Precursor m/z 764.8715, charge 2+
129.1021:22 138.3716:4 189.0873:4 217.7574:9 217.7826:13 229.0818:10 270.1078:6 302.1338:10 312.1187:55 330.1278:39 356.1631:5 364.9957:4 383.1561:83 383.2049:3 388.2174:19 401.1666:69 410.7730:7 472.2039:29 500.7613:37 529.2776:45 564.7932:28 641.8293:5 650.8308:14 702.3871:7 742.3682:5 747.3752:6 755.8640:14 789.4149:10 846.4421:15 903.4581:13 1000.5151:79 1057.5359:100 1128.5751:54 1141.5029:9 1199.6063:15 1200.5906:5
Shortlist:
1. [Acetyl]-ADTAAGPGGSGTRPGSK, 99%
Monoisotopic mass: 1527.7277 Da
Precursor mass error: +0.5 ppm
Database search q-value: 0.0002
Protein: Transcription initiation factor TFIID subunit 8 (Taf8, Q9EQH4)
Protein positions: 2-18
Protein's organism: Mus musculus
Measured neutral mass: 1527.728 Da
Ions assigned:
- y12+, 1057.5359
- b4-H2O+, 383.1561
- y11+, 1000.5151
- b4+, 401.1666
- b3-H2O+, 312.1187
- y13+, 1128.5751
- y12++, 529.2776
- b3+, 330.1278
- y11++, 500.7613
- b5+, 472.2039
- y13++, 564.7932
- y1-H2O+, 129.1021
- y4+, 388.2174
- y14+, 1199.6063
- y9+, 846.4421
- y15++, 650.8308
- precursor-H2O++, 755.8640
- y10+, 903.4581
- a3+, 302.1338
- y8+, 789.4149
- b2+, 229.0818
- y7+, 702.3871
- y15-H2O++, 641.8293

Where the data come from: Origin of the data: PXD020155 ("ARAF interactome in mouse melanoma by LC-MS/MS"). This one is from Mus musculus. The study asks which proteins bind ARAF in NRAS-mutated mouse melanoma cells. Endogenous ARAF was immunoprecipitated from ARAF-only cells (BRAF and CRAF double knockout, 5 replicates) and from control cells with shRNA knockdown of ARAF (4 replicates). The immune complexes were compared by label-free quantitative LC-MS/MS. Sample conditions: strain: NRAS-mutated mouse melanoma cells; material: cultured melanoma cells; medium: HAM F-12 with 10% fetal bovine serum; extract: anti-ARAF immunoprecipitation, on-bead tryptic digest. Protease for the digest: trypsin. Fragmentation by HCD; spectra measured on Q Exactive HF-X.